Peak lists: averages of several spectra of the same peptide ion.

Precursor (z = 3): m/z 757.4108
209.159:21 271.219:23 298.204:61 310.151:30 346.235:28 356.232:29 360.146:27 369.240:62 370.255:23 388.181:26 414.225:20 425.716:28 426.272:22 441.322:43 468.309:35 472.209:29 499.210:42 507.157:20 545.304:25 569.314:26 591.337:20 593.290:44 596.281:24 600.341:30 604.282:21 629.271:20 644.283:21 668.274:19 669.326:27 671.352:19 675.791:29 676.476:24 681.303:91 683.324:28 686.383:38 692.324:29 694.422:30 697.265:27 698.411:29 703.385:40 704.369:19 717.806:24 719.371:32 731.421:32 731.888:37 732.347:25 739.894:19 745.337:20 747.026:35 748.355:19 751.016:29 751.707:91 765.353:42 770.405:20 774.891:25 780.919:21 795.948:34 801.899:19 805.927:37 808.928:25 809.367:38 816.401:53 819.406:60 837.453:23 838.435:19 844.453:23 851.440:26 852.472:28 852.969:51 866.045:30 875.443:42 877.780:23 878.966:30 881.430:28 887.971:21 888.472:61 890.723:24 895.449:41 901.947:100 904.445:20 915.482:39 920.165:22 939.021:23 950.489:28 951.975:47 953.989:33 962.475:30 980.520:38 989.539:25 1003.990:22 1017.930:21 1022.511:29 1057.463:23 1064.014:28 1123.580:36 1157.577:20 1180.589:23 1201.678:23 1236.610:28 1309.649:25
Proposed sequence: ALLAVPDTHAVLFLQGGATTQF (confidence 0.90)
Modifications: none
Chemical formula: C105H164N26O30
Calculated monoisotopic mass: 2269.2107 Da
Share of listed intensity explained: 27%
Cleavages seen: 10 of 21
Fragment ions: 298.204 (b3) | 310.151 (int THA) | 369.240 (b4) | 468.309 (b5) | 681.303 (y7) | 731.421 (b14++) | 751.707 (parent-NH3+++) | 795.948 (y15++) | 809.367 (y8) | 844.453 (y16-H2O++) | 852.472 (b17++) | 852.969 (b17++ isotope) | 878.966 (b18-H2O++) | 887.971 (b18++) | 901.947 (y17++) | 904.445 (y9-H2O) | 980.520 (b20-NH3++) | 989.539 (b10) | 1201.678 (b12)

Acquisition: Sample source (organism): Zea mays. The experiment used CID for fragmentation.